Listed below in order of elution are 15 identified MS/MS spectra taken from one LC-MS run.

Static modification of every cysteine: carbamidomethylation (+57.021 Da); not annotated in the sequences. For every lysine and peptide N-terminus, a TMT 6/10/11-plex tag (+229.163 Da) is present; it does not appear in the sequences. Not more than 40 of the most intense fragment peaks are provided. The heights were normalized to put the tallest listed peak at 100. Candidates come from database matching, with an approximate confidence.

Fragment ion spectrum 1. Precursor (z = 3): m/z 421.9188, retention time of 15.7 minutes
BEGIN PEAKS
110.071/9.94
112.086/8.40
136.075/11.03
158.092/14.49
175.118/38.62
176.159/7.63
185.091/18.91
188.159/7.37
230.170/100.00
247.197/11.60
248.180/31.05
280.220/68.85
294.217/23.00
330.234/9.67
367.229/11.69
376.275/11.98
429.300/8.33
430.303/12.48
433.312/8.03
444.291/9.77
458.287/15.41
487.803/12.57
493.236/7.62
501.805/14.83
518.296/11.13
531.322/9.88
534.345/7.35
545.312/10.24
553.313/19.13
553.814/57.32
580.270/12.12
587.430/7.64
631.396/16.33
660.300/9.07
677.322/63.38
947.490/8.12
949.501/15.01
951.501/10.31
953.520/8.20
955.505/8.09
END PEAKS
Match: KPSGSSSR 99%
PTMs: only the fixed ones; Monoisotopic mass: 1262.7348 Da; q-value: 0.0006; Measured neutral mass: 1262.735 Da
Matched peaks: y1 = 175.118, y5 = 493.236, y6 = 580.270, y7 = 677.322, b1 = 587.430, b1^2 = 294.217, b5^2 = 458.287, b6^2 = 501.805, b7^2 = 545.312, y1-NH3 = 158.092, y7-NH3 = 660.300, imm. R-NH3 = 112.086, intact tag = 230.170

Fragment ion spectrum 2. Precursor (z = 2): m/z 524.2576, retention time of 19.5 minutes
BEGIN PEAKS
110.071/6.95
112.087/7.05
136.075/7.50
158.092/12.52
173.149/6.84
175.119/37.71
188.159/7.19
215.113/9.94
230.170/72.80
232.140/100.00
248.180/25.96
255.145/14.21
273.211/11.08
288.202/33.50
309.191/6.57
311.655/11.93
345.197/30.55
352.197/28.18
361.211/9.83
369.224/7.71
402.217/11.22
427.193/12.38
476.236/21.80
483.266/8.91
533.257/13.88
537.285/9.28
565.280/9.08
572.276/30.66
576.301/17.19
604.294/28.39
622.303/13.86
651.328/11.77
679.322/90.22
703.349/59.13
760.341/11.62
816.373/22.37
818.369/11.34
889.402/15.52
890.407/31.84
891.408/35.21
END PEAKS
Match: MDGAPDGR 99%
PTMs: only the fixed ones; Monoisotopic mass: 1046.5018 Da; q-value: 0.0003; Measured neutral mass: 1046.501 Da
Matched peaks: y1 = 175.119, y2 = 232.140, y6 = 572.276, b1 = 361.211, b2 = 476.236, b3 = 533.257, b4 = 604.294, b6 = 816.373, y1-NH3 = 158.092, y2-NH3 = 215.113, y4-NH3 = 427.193, a4 = 576.301, imm. R-NH3 = 112.087, intact tag = 230.170
Likely also present: DGYGGPPR, charge 2, m/z 524.27; its peaks: y3 = 369.224, b2 = 402.217, y5 = 483.266, b3 = 565.280, b4 = 622.303, b5 = 679.322, y7 = 703.349

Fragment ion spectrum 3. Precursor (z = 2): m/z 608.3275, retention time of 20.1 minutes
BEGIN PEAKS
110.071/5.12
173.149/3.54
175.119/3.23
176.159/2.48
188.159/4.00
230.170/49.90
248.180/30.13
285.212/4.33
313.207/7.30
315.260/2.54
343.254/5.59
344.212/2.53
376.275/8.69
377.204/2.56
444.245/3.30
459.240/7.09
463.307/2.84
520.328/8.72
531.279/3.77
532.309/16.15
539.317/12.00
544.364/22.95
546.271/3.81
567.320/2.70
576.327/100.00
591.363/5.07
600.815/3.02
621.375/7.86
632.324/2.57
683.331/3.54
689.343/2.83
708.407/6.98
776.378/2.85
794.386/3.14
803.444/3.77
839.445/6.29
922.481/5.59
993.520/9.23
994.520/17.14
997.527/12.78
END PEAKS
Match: M[+15.9949]MSTGSK 90%
PTMs: oxidation on M1; Monoisotopic mass: 1214.6405 Da; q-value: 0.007; Measured neutral mass: 1214.640 Da
Matched peaks: y1 = 376.275, y2 = 463.307, y3 = 520.328, y4 = 621.375, y5 = 708.407, y6 = 839.445, b1 = 377.204, b2-CH4SO = 444.245, b3-CH4SO = 531.279, b4-CH4SO = 632.324, b5-CH4SO = 689.343, b6-CH4SO = 776.378, parent-CH4SO^2 = 576.327, intact tag = 230.170

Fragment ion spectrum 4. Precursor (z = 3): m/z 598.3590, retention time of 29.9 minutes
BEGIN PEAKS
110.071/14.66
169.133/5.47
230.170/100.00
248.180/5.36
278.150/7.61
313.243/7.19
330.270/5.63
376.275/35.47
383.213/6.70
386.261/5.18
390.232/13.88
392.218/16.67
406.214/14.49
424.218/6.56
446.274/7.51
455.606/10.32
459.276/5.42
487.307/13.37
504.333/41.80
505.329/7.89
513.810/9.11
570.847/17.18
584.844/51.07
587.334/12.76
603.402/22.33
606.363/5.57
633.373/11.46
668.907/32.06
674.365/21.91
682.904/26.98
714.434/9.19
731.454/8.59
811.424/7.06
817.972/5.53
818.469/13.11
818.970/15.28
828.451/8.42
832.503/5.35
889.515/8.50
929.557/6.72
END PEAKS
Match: TESKPSVTEK 90%
PTMs: only the fixed ones; Monoisotopic mass: 1792.0551 Da; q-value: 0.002; Measured neutral mass: 1792.055 Da
Matched peaks: y1 = 376.275, y3 = 606.363, y6 = 889.515, y2-H2O = 487.307, intact tag = 230.170
Likely also present: ATGQSHKPVPPTQVQK, charge 4, m/z 598.36; its peaks: b3 = 459.276, y2 = 504.333, b4 = 587.334, y3 = 603.402, b5 = 674.365, b6 = 811.424, y6 = 929.557

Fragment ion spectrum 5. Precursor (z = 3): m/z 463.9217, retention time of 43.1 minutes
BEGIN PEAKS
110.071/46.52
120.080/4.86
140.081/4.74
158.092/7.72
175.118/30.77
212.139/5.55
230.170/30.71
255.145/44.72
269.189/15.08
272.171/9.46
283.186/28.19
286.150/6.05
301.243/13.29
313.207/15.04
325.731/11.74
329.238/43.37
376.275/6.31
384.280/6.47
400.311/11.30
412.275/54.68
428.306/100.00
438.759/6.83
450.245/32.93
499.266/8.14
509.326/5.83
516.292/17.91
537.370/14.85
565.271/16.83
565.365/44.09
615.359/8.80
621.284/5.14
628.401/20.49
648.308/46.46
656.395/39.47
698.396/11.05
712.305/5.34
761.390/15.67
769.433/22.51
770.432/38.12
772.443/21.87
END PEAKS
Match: VVHIM[+15.9949]DFQR 99%
PTMs: oxidation on M5; Monoisotopic mass: 1388.7437 Da; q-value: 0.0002; Measured neutral mass: 1388.743 Da
Matched peaks: y1 = 175.118, y3 = 450.245, y4 = 565.271, y5 = 712.305, b1 = 329.238, b2 = 428.306, b3 = 565.365, b3^2 = 283.186, y1-NH3 = 158.092, y2-NH3 = 286.150, y5-CH4SO = 648.308, y6-CH4SO = 761.390, a1 = 301.243, a2 = 400.311, a3 = 537.370, imm. H = 110.071, imm. F = 120.080, intact tag = 230.170

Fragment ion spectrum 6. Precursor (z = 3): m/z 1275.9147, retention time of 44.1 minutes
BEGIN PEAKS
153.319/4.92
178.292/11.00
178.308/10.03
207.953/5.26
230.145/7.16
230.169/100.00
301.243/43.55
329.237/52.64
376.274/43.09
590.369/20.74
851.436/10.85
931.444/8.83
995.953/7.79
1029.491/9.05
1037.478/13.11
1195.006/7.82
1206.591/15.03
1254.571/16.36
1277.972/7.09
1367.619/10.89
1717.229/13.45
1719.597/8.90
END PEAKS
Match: VPTEEEDGSSLEADM[+15.9949]ECPNQRPTESSDVDK 90%
PTMs: oxidation on M15; Monoisotopic mass: 3824.7246 Da; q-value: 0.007; Measured neutral mass: 3824.722 Da
Matched peaks: y1 = 376.274, y3 = 590.369, y9 = 1206.591, y13^2 = 851.436, y14^2 = 931.444, b1 = 329.237, b7 = 1029.491, b29-NH3^2 = 1717.229, a1 = 301.243, parent-CH4SO^3 = 1254.571, intact tag = 230.169

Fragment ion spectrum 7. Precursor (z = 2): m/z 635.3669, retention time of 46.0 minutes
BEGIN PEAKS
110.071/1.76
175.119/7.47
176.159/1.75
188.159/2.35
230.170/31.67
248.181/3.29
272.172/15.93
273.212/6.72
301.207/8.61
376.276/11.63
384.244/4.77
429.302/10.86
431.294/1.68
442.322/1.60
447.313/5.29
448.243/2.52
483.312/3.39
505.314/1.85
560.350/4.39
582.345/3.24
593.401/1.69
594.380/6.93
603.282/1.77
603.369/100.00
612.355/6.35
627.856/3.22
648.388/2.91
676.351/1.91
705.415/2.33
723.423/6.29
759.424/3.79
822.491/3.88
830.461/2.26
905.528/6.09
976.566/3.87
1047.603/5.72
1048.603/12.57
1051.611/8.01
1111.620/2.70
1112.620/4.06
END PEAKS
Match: AM[+15.9949]VEFAK 99%
PTMs: oxidation on M2; Monoisotopic mass: 1268.7204 Da; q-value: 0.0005; Measured neutral mass: 1268.719 Da
Matched peaks: y1 = 376.276, y2 = 447.313, y3 = 594.380, y4 = 723.423, y5 = 822.491, b1 = 301.207, b2 = 448.243, b4 = 676.351, y2-H2O = 429.302, y4-H2O = 705.415, y6-CH4SO = 905.528, b2-CH4SO = 384.244, b3-CH4SO = 483.312, b4-CH4SO = 612.355, b5-CH4SO = 759.424, b6-CH4SO = 830.461, a1 = 273.212, parent-CH4SO^2 = 603.369, intact tag = 230.170

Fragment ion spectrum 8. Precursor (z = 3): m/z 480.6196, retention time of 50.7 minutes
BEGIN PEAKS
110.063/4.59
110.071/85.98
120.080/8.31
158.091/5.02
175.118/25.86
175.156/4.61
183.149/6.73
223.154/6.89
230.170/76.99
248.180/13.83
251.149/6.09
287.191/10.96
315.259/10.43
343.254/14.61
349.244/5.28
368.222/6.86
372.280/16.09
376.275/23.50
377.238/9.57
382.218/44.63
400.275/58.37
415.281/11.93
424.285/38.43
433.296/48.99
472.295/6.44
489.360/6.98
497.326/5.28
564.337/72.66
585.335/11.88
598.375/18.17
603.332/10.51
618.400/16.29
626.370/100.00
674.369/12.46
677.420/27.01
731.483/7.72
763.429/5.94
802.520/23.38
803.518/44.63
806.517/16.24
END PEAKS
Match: GIPEHLMGK 99%
PTMs: only the fixed ones; Monoisotopic mass: 1438.8372 Da; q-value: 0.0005; Measured neutral mass: 1438.837 Da
Matched peaks: y1 = 376.275, y2 = 433.296, y3 = 564.337, y4 = 677.420, b1 = 287.191, b2 = 400.275, b3 = 497.326, b4 = 626.370, b5 = 763.429, b5^2 = 382.218, a2 = 372.280, a4 = 598.375, internal HL-CO = 223.154, internal HL = 251.149, imm. H = 110.071, intact tag = 230.170

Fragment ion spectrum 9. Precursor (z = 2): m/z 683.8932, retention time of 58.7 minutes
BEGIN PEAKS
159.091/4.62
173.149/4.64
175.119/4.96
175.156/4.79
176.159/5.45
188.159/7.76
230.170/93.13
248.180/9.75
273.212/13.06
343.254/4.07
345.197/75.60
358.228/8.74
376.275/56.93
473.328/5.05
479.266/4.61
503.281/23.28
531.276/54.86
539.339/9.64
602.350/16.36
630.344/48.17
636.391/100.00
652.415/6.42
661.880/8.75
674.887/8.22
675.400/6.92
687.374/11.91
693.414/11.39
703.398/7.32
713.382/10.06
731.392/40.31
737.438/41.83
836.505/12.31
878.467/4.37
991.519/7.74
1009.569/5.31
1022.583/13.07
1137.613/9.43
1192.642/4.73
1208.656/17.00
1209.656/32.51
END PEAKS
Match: DWVTPYK 99%
PTMs: only the fixed ones; Monoisotopic mass: 1365.7698 Da; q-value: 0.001; Measured neutral mass: 1365.772 Da
Matched peaks: y1 = 376.275, y2 = 539.339, y3 = 636.391, y4 = 737.438, y5 = 836.505, y6 = 1022.583, b1 = 345.197, b2 = 531.276, b3 = 630.344, b4 = 731.392, b4-H2O = 713.382, a2 = 503.281, a3 = 602.350, a4 = 703.398, parent-H2O^2 = 674.887, imm. W = 159.091, intact tag = 230.170

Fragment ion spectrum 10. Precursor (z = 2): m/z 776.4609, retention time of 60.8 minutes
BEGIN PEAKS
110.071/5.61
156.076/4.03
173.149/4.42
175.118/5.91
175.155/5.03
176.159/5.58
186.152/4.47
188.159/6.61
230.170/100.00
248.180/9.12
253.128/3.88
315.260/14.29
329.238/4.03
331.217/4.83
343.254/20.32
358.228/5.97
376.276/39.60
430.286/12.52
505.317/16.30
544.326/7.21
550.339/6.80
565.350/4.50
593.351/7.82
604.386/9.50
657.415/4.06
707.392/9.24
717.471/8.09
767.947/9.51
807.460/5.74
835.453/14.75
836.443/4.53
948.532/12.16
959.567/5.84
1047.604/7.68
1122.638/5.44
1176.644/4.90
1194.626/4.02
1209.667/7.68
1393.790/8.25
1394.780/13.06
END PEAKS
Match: LSYNQLVEK 99%
PTMs: only the fixed ones; Monoisotopic mass: 1550.9074 Da; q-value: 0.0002; Measured neutral mass: 1550.907 Da
Matched peaks: y1 = 376.276, y2 = 505.317, y3 = 604.386, y4 = 717.471, y6 = 959.567, y7 = 1122.638, y8 = 1209.667, b1 = 343.254, b2 = 430.286, b3 = 593.351, b4 = 707.392, b5 = 835.453, b6 = 948.532, b7 = 1047.604, b8 = 1176.644, a1 = 315.260, a3 = 565.350, a5 = 807.460, parent-NH3^2 = 767.947, intact tag = 230.170

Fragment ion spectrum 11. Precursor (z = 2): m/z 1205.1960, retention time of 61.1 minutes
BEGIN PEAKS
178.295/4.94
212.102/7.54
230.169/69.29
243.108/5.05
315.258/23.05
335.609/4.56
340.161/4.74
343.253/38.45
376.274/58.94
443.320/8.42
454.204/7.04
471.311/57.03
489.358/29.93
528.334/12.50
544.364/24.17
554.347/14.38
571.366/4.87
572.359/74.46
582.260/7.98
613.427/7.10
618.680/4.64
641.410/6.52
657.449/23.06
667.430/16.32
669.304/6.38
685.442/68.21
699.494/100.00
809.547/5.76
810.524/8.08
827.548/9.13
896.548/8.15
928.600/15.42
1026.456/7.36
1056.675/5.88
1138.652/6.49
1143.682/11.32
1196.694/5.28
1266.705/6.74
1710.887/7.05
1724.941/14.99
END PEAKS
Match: IQTLPNQNQSQTQPLLK 99%
PTMs: only the fixed ones; Monoisotopic mass: 2408.3793 Da; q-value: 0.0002; Measured neutral mass: 2408.377 Da
Matched peaks: y1 = 376.274, y2 = 489.358, y4 = 699.494, y5 = 827.548, y6 = 928.600, y8 = 1143.682, y13 = 1724.941, b1 = 343.253, b2 = 471.311, b3 = 572.359, b4 = 685.442, b9 = 1266.705, b13 = 1710.887, y5-NH3 = 810.524, b3-H2O = 554.347, b4-H2O = 667.430, a1 = 315.258, a2 = 443.320, a3 = 544.364, a4 = 657.449, internal PN = 212.102, internal NQ = 243.108, internal PNQ = 340.161, internal PNQN = 454.204, internal PNQNQ = 582.260, intact tag = 230.169

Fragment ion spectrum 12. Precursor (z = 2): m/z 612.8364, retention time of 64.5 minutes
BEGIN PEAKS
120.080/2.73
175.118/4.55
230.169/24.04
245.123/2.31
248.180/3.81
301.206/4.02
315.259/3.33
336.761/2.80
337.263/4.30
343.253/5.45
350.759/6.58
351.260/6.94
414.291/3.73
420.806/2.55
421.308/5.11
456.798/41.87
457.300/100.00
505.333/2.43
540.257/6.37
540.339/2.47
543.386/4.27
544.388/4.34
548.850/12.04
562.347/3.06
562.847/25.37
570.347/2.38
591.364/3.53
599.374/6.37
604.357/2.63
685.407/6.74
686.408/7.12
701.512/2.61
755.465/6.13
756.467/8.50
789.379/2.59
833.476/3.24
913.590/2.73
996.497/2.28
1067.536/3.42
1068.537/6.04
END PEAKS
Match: ALVGDFMSR 90%
PTMs: only the fixed ones; Monoisotopic mass: 1223.6535 Da; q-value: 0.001; Measured neutral mass: 1223.658 Da
Matched peaks: y1 = 175.118, y4 = 540.257, b1 = 301.206, b2 = 414.291, b5 = 685.407, y2-NH3 = 245.123, imm. F = 120.080, intact tag = 230.169

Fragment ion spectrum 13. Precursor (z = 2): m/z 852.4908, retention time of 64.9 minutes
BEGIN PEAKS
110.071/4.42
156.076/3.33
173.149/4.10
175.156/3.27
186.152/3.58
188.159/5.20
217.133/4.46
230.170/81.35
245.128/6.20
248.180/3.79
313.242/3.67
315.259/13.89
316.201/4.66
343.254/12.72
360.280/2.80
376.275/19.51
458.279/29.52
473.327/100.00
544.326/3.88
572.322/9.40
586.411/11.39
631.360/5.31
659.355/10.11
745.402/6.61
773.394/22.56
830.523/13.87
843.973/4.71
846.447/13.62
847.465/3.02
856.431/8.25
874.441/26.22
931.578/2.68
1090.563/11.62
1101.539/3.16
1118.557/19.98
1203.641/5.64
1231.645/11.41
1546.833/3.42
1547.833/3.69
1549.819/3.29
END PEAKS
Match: IDNSNTPFLPK 99%
PTMs: only the fixed ones; Monoisotopic mass: 1702.9660 Da; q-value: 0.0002; Measured neutral mass: 1702.967 Da
Matched peaks: y1 = 376.275, y2 = 473.327, y3 = 586.411, y5 = 830.523, y6 = 931.578, b1 = 343.254, b2 = 458.279, b3 = 572.322, b4 = 659.355, b5 = 773.394, b6 = 874.441, b8 = 1118.557, b9 = 1231.645, b6-H2O = 856.431, b8-NH3 = 1101.539, a1 = 315.259, a3 = 544.326, a4 = 631.360, a5 = 745.402, a6 = 846.447, a8 = 1090.563, parent-NH3^2 = 843.973, internal PF-CO = 217.133, internal PF = 245.128, intact tag = 230.170

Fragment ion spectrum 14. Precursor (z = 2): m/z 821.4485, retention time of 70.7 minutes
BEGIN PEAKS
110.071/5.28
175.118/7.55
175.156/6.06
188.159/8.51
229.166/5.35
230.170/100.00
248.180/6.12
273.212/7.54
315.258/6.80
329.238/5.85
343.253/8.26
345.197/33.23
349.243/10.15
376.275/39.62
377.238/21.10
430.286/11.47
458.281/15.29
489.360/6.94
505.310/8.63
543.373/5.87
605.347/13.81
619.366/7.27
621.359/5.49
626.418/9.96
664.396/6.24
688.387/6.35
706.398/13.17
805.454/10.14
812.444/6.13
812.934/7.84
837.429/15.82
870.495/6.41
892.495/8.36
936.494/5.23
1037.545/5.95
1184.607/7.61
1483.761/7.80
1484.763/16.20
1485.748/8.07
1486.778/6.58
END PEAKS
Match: DIFTVSMNEK 99%
PTMs: only the fixed ones; Monoisotopic mass: 1640.8849 Da; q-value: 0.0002; Measured neutral mass: 1640.882 Da
Matched peaks: y1 = 376.275, y2 = 505.310, y3 = 619.366, y5 = 837.429, y6 = 936.494, y7 = 1037.545, y8 = 1184.607, b1 = 345.197, b2 = 458.281, b3 = 605.347, b4 = 706.398, b5 = 805.454, b6 = 892.495, b4-H2O = 688.387, a2 = 430.286, parent-H2O^2 = 812.444, parent-NH3^2 = 812.934, intact tag = 230.170

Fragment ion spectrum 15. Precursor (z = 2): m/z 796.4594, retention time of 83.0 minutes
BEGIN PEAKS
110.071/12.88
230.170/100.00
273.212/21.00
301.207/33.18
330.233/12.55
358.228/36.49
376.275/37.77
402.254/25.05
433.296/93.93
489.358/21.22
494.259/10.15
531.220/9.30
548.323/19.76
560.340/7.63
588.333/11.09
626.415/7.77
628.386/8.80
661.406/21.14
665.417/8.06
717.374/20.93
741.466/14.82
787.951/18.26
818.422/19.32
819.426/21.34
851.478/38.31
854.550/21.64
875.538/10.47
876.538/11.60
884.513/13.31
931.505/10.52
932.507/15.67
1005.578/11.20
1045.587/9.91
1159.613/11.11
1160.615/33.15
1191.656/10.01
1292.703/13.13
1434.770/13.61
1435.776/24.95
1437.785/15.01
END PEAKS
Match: ATWETILDGK 99%
PTMs: only the fixed ones; Monoisotopic mass: 1590.9023 Da; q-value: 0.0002; Measured neutral mass: 1590.904 Da
Matched peaks: y1 = 376.275, y2 = 433.296, y3 = 548.323, y4 = 661.406, y6 = 875.538, b1 = 301.207, b2 = 402.254, b3 = 588.333, b4 = 717.374, b5 = 818.422, b6 = 931.505, b8 = 1159.613, a1 = 273.212, a3 = 560.340, intact tag = 230.170, y6 M+1 = 876.538
Likely also present: QPPLADLEALNLSGNHLK, charge 3, m/z 796.79; its peaks: y2 = 489.358, y3 = 626.415, b4 = 665.417, b6 = 851.478, y6 = 884.513

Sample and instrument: The study covers Homo sapiens and Mus musculus. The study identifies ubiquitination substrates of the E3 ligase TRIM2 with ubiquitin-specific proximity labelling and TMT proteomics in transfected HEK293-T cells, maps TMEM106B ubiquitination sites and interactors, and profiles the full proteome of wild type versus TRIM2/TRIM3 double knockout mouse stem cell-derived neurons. Sample conditions: method: TMT isobaric labelling, high pH reversed-phase fractionation, nanoLC-MS/MS DDA; fraction: fraction 3. The enzyme used for digestion was trypsin. Fragmentation | HCD.